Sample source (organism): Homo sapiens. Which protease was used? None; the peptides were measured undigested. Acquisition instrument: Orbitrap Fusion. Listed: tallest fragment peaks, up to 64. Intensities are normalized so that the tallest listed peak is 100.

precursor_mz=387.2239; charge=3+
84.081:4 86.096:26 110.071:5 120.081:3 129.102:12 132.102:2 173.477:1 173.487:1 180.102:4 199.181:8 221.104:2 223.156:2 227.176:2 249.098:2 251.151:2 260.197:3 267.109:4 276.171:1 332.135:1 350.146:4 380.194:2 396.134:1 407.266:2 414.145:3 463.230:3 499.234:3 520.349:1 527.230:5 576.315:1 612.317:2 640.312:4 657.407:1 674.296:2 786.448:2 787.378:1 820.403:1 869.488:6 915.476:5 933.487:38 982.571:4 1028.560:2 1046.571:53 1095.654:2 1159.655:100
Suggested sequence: LLM[+15.9949]EHIFKL, high, 99%
Modified residues: oxidation on M3
Error: +2.4 ppm
Share of listed intensity explained: 88%
Backbone bonds with an ion: 8 of 8
Protein: Nuclear receptor subfamily 2 group C member 1 (NR2C1, P13056)
Measured neutral mass: 1158.650 Da
Matched peaks: 84.081 is imm K-NH3, 86.096 is imm L/I, 110.071 is imm H, 120.081 is imm F, 132.102 is y1, 199.181 is a2, 223.156 is int HI-CO, 227.176 is b2, 249.098 is int EH-H2O, 251.151 is int HI, 260.197 is y2, 267.109 is int EH, 276.171 is int FK, 380.194 is int EHI, 396.134 is int M[+15.9949]EH-H2O, 407.266 is y3, 414.145 is int M[+15.9949]EH, 520.349 is y4, 527.230 is int LM[+15.9949]EH, 576.315 is b5-CH4SO, 612.317 is a5, 640.312 is b5, 657.407 is y5, 786.448 is y6, 869.488 is y7-CH4SO, 915.476 is y7-H2O, 933.487 is y7, 982.571 is y8-CH4SO, 1028.560 is b8, 1046.571 is y8, 1159.655 is precursor